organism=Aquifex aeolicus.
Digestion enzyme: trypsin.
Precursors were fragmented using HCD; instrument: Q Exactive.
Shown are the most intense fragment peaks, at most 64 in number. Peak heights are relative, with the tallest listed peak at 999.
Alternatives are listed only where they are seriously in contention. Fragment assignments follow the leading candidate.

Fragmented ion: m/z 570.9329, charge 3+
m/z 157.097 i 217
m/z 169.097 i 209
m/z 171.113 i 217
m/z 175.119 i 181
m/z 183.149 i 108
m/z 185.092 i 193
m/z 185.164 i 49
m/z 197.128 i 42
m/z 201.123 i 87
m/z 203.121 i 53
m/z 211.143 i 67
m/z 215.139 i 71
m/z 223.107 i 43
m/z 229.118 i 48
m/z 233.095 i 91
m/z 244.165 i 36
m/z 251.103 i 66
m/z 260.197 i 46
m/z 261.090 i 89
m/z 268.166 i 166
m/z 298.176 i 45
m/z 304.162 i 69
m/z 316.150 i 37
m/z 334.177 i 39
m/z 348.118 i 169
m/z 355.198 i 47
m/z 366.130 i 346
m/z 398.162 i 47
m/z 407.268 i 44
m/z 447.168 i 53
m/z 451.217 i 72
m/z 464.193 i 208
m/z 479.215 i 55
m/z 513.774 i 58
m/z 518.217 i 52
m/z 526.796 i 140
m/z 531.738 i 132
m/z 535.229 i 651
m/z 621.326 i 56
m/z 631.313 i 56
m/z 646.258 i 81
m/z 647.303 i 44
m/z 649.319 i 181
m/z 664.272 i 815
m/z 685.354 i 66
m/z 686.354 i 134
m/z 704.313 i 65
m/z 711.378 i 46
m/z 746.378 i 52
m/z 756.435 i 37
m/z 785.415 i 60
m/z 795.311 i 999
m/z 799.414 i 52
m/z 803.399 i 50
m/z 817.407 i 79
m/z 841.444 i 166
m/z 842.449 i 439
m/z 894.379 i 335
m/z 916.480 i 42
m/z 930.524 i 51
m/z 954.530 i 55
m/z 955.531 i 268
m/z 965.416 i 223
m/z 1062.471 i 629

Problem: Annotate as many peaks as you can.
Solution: 175.119 [y1] | 304.162 [y2] | 464.193 [y3] | 535.229 [y4] | 664.272 [y5] | 795.311 [y6] | 398.162 [y6++] | 894.379 [y7] | 965.416 [y8] | 1062.471 [y9] | 531.738 [y9++] | 171.113 [b2] | 334.177 [b3] | 649.319 [b6] | 746.378 [b7] | 817.407 [b8] | 916.480 [b9] | 447.168 [y3-NH3] | 646.258 [y5-H2O] | 631.313 [b6-H2O] | 621.326 [a6] | 169.097 [internal-PA] | 183.149 [internal-LP-CO] | 201.123 [internal-DL-CO] | 211.143 [internal-LP] | 223.107 [internal-YS-CO] | 229.118 [internal-DL] | 233.095 [internal-ME-CO] | 251.103 [internal-YS] | 261.090 [internal-ME] | 268.166 [internal-PAV] | 316.150 [internal-SDL] | 348.118 [internal-YSD-H2O] | 366.130 [internal-YSD] | 479.215 [internal-IYSD]

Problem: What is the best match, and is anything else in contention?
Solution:
  GIYSDLPAVMEAC[+57.0215]ER (confidence 0.99)

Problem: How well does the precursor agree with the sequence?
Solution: Computed m/z 570.9324, giving +0.9 ppm error.

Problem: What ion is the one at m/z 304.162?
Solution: Assignment for m/z 304.162: y2, i.e. the last 2 residues (ER), charge 1+.

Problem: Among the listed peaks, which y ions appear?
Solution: y1, y2, y3, y4, y5, y6, y7, y8 and y9.